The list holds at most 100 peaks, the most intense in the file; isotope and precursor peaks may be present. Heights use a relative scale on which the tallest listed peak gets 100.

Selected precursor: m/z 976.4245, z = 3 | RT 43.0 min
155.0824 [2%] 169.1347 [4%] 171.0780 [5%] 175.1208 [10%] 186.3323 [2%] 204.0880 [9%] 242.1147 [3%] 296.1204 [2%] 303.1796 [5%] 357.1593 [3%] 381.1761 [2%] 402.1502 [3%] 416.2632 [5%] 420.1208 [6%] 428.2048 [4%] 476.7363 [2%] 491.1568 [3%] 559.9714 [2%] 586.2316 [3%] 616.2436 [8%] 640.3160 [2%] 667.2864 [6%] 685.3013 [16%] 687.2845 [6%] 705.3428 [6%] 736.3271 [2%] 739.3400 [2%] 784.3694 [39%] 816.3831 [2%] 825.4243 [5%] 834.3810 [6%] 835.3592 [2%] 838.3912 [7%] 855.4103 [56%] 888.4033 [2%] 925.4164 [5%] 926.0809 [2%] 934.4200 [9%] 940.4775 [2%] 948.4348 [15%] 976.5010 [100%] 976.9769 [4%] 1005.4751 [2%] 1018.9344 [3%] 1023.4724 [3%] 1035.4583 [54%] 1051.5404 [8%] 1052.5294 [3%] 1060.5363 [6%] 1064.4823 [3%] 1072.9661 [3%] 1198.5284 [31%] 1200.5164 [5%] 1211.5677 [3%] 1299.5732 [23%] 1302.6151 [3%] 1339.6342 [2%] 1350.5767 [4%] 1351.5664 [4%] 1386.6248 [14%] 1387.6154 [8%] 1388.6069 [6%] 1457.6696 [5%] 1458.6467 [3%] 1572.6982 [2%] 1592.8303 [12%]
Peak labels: [(175.1208, "y1"), (303.1796, "y2"), (416.2632, "y3"), (705.3428, "y5"), (834.3810, "y6"), (948.4348, "y7"), (1035.4583, "y8"), (1198.5284, "y9"), (1299.5732, "y10"), (1386.6248, "y11"), (1457.6696, "y12"), (1572.6982, "y13"), (242.1147, "b2"), (402.1502, "b3"), (586.2316, "b5"), (685.3013, "b6"), (784.3694, "b7"), (855.4103, "b8"), (1051.5404, "b10"), (1211.5677, "b11"), (816.3831, "y6-H2O"), (667.2864, "b6-H2O"), (357.1593, "PVC[Carbamidomethyl] internal"), (420.1208, "C[Carbamidomethyl]GSD internal"), (491.1568, "SNEC[Carbamidomethyl] internal"), (616.2436, "PVC[Carbamidomethyl]GSD internal"), (640.3160, "PC[Carbamidomethyl]PSVV internal")]
Candidate sequences:
  [Carbamidomethyl]-SPC[Carbamidomethyl]PSVVAPVC[Carbamidomethyl]GSDASTYSNEC[Carbamidomethyl]ELQR - 0.70
Measured neutral mass: 2926.252 Da

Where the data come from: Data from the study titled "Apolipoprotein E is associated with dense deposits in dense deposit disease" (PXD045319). Organism(s): Homo sapiens. Experimental condition: material: laser-microdissected glomeruli (FFPE kidney biopsy); clinical group: C3 glomerulonephritis. The protease here was trypsin.